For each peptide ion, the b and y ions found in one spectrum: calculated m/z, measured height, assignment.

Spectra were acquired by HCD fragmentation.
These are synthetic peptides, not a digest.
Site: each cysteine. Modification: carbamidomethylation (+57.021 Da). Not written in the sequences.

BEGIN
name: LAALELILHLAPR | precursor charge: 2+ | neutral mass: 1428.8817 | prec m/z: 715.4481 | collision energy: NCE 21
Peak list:
(175.1190, 60) y1
(185.1284, 60) b2
(256.1656, 190) b3
(272.1717, 679) y2
(343.2088, 829) y3
(369.2496, 140) b4
(456.2929, 430) y4
(498.2922, 270) b5
(531.3269, 50) y9^2
(587.8690, 220) y10^2
(593.3518, 949) y5
(611.3763, 470) b6
(623.3875, 539) y11^2
(658.9061, 90) y12^2
(706.4359, 999) y6
(724.4603, 589) b7
(819.5200, 490) y7
(837.5444, 290) b8
(932.6040, 400) y8
(974.6033, 260) b9
(1061.6466, 380) y9
(1087.6874, 480) b10
(1158.7245, 490) b11
(1174.7307, 50) y10
(1245.7678, 60) y11
END

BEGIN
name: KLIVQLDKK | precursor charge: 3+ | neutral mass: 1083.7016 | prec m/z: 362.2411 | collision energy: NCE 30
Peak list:
(138.1075, 154) y2^2
(147.1128, 307) y1
(242.1863, 173) b2
(252.1630, 77) y4^2
(275.2078, 999) y2
(355.2704, 961) b3
(365.7265, 77) y6^2
(390.2347, 596) y3
(422.2686, 77) y7^2
(454.3388, 653) b4
(478.8106, 96) y8^2
(503.3188, 653) y4
(582.3973, 77) b5
(631.3774, 365) y5
(730.4457, 423) y6
END

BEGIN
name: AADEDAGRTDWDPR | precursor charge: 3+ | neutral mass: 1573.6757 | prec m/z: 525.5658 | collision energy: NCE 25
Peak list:
(143.0815, 220) b2
(175.1190, 30) y1
(258.1085, 90) b3
(272.1717, 999) y2
(387.1510, 30) b4
(501.7412, 20) y8^2
(502.1780, 20) b5
(537.2598, 50) y9^2
(573.2780, 20) y4
(594.7733, 90) y10^2
(652.2629, 20) b12^2
(659.2946, 100) y11^2
(716.8080, 410) y12^2
(752.3266, 90) y13^2
END

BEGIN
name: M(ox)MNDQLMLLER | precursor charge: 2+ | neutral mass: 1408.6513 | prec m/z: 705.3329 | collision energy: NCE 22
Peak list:
(175.1190, 340) y1
(279.0832, 719) b2
(304.1616, 699) y2
(393.1261, 290) b3
(417.2456, 929) y3
(508.1530, 280) b4
(530.3297, 939) y4
(566.2950, 60) y9^2
(631.8152, 30) y10^2
(636.2116, 270) b5
(661.3702, 979) y5
(749.2957, 370) b6
(774.4542, 579) y6
(880.3362, 270) b7
(902.5128, 390) y7
(993.4202, 260) b8
(1017.5397, 539) y8
(1106.5043, 160) b9
(1131.5826, 999) y9
(1235.5469, 120) b10
(1262.6232, 90) y10
END

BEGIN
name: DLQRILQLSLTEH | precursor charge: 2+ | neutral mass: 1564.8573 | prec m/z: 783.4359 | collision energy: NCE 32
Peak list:
(156.0768, 999) y1
(229.1183, 17) b2
(285.1194, 207) y2
(386.1670, 241) y3
(434.2560, 69) b7^2
(490.7980, 52) b8^2
(499.2511, 69) y4
(513.2780, 52) b4
(534.3140, 52) b9^2
(586.2831, 121) y5
(626.3621, 52) b5
(641.3799, 34) b11^2
(699.3672, 69) y6
(725.9225, 121) y12^2
(739.4461, 121) b6
(827.4258, 34) y7
(867.5047, 138) b7
(940.5098, 34) y8
(980.5887, 138) b8
(1067.6207, 121) b9
(1180.7048, 121) b10
(1281.7526, 86) b11
(1410.7952, 86) b12
END

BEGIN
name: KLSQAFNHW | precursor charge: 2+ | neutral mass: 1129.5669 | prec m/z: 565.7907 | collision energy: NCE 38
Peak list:
(205.0972, 149) y1
(242.1863, 213) b2
(329.2183, 64) b3
(342.1561, 999) y2
(456.1990, 276) y3
(457.2769, 21) b4
(463.7458, 43) b8^2
(528.3140, 85) b5
(603.2674, 149) y4
(674.3045, 213) y5
(675.3824, 64) b6
(789.4254, 234) b7
(802.3631, 21) y6
(889.3951, 361) y7
(926.4843, 64) b8
(1002.4792, 128) y8
END

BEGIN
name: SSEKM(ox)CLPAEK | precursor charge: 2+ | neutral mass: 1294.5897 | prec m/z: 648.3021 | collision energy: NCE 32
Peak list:
(147.1128, 300) y1
(175.0713, 100) b2
(276.1554, 200) y2
(304.1139, 40) b3
(347.1925, 120) y3
(426.6831, 20) b7^2
(432.2089, 90) b4
(444.2453, 999) y4
(475.2095, 20) b8^2
(496.7488, 220) y8^2
(557.3293, 80) y5
(561.2701, 120) y9^2
(579.2443, 60) b5
(604.7861, 130) y10^2
(717.3600, 260) y6
(739.2750, 70) b6
(852.3590, 230) b7
(864.3954, 300) y7
(992.4904, 100) y8
(1020.4489, 80) b9
(1121.5330, 50) y9
(1149.4915, 70) b10
END

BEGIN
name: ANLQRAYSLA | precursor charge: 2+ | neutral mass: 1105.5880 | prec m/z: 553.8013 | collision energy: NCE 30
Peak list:
(186.0873, 589) b2
(203.1390, 460) y2
(290.1711, 90) y3
(299.1714, 120) b3
(327.6877, 20) b6^2
(409.2194, 30) b7^2
(427.2299, 10) b4
(452.7354, 120) b8^2
(453.2344, 80) y4
(461.2613, 30) y8^2
(509.2774, 10) b9^2
(583.3311, 130) b5
(654.3682, 190) b6
(680.3726, 170) y6
(808.4312, 330) y7
(817.4315, 420) b7
(904.4636, 999) b8
(921.5153, 340) y8
(1017.5476, 100) b9
(1035.5582, 30) y9
END

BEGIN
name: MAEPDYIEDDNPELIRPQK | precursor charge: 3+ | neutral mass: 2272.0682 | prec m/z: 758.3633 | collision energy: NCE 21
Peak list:
(203.0849, 220) b2
(332.1275, 260) b3
(490.7980, 10) y8^2
(528.3253, 10) y4
(547.8195, 10) y9^2
(605.3329, 10) y10^2
(662.8464, 30) y11^2
(707.2705, 20) b6
(727.3677, 150) y12^2
(783.9097, 120) y13^2
(820.3546, 10) b7
(865.4414, 50) y14^2
(922.9549, 40) y15^2
(971.4813, 999) y16^2
(1036.0026, 130) y17^2
(1071.5211, 100) y18^2
END

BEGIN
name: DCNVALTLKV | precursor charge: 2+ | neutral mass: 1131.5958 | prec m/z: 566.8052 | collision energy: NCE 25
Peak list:
(118.0863, 70) y1
(246.1812, 450) y2
(276.0649, 719) b2
(359.2653, 160) y3
(390.1078, 400) b3
(460.3130, 480) y4
(489.1762, 440) b4
(508.2657, 90) b9^2
(509.2917, 90) y9^2
(560.2133, 190) b5
(573.3970, 300) y5
(644.4341, 999) y6
(673.2974, 170) b6
(743.5026, 240) y7
(774.3451, 90) b7
(857.5455, 639) y8
(887.4291, 90) b8
(1015.5241, 20) b9
END

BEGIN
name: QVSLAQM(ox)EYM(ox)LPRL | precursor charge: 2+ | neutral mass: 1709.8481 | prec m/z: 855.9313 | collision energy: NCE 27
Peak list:
(228.1343, 360) b2
(288.2030, 110) y2
(315.1663, 230) b3
(385.2558, 999) y3
(428.2504, 100) b4
(498.3398, 300) y4
(499.2875, 70) b5
(606.7912, 100) y9^2
(642.3098, 180) y10^2
(645.3752, 200) y5
(698.8518, 60) y11^2
(742.3678, 230) y12^2
(774.3815, 70) b7
(790.3840, 100) b13^2
(791.9020, 70) y13^2
(808.4386, 290) y6
(937.4811, 280) y7
(1066.4874, 50) b9
(1084.5166, 490) y8
(1212.5752, 480) y9
(1283.6123, 470) y10
(1396.6963, 130) y11
(1483.7284, 380) y12
END

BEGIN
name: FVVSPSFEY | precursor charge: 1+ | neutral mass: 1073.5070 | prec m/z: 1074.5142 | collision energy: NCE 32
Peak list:
(182.0812, 40) y1
(247.1441, 669) b2
(311.1237, 140) y2
(346.2125, 190) b3
(433.2445, 50) b4
(458.1922, 190) y3
(530.2973, 20) b5
(545.2242, 40) y4
(617.3293, 30) b6
(642.2770, 999) y5
(729.3090, 220) y6
(764.3978, 20) b7
(893.4404, 20) b8
END